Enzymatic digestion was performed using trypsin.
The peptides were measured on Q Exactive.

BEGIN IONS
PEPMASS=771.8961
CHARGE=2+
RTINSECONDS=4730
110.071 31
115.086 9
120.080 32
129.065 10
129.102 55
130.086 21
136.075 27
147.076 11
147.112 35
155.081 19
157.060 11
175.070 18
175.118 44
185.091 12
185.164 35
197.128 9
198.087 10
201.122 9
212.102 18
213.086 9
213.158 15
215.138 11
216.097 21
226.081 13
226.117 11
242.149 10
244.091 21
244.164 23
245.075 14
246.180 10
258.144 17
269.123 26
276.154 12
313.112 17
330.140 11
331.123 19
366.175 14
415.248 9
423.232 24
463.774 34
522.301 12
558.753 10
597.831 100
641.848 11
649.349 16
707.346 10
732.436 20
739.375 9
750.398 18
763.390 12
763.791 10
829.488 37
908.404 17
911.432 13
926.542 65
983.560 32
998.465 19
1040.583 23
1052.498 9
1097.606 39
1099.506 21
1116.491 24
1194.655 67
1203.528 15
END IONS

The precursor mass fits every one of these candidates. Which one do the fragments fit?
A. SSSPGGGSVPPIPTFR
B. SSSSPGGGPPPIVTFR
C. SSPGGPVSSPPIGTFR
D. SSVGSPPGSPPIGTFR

Which one? B, SSSSPGGGPPPIVTFR. b and y ions matched to peaks: 5 for A, 14 for B, 3 for C and 3 for D.

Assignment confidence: confident, 99%
Explained peaks:
120.080,Imm-F
147.076,a2
155.081,PG internal
157.060,b2-H2O
175.070,b2
175.118,y1
185.091,SP internal
185.164,IV-CO internal
201.122,VT internal
212.102,PGG internal
213.158,IV internal
244.091,b3-H2O
269.123,PGGG internal
331.123,b4-H2O
366.175,PGGGP internal
423.232,y3
463.774,y8++
522.301,y4
597.831,y12++
732.436,y6
829.488,y7
908.404,b11
926.542,y8
983.560,y9
1040.583,y10
1097.606,y11
1194.655,y12